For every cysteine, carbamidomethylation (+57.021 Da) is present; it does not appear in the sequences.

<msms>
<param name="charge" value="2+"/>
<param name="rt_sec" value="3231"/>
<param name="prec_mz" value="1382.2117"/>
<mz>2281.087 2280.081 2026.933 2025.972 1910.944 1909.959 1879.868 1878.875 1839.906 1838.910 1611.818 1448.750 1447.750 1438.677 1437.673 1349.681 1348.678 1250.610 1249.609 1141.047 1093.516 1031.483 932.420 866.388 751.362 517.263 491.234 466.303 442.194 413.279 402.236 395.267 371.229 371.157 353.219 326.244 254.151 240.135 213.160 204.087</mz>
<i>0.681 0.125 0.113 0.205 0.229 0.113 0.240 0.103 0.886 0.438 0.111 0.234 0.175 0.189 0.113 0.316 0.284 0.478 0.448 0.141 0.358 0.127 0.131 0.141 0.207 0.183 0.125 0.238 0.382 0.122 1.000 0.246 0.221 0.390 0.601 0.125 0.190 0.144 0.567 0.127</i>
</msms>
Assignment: VIISAPSADAPMYVVGVNLDAYDPSAK (high)
Mods: none; Elemental formula: C124H195N29O40S; Monoisotopic mass: 2762.3837 Da; Precursor mass error: +9.1 ppm; Cleavages seen: 14 of 26; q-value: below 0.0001; Neutral mass: 2762.409 Da
Peak labels:
- y4, 402.236
- y5 +D, 517.263
- y7 +AY, 751.362
- y8 +D, 866.388
- y10 +NL, 1093.516
- y12 +GV, 1249.609
- y13 +V, 1348.678
- y14 +V, 1447.750
- y17 +PMY, 1838.910
- y18 +A, 1909.959
- y22, 2280.081
- b2 +VI, 213.160
- b3 +I, 326.244
- b4 +S, 413.279
- b4-H2O, 395.267
- b5-H2O, 466.303
- PSAD internal, 371.157
- PSADA internal, 442.194
- PMYV internal, 491.234
- y12 13C, 1250.610
- y13 13C, 1349.681
- y14 13C, 1448.750
- y17 13C, 1839.906

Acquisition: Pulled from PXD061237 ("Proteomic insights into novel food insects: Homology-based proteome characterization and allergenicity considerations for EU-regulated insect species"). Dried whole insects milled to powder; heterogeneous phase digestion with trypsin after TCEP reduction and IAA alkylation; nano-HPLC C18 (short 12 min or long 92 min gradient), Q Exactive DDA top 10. The sample: material: dried whole insect powder. Proteins were subjected to digestion with trypsin. Run on Q Exactive HF.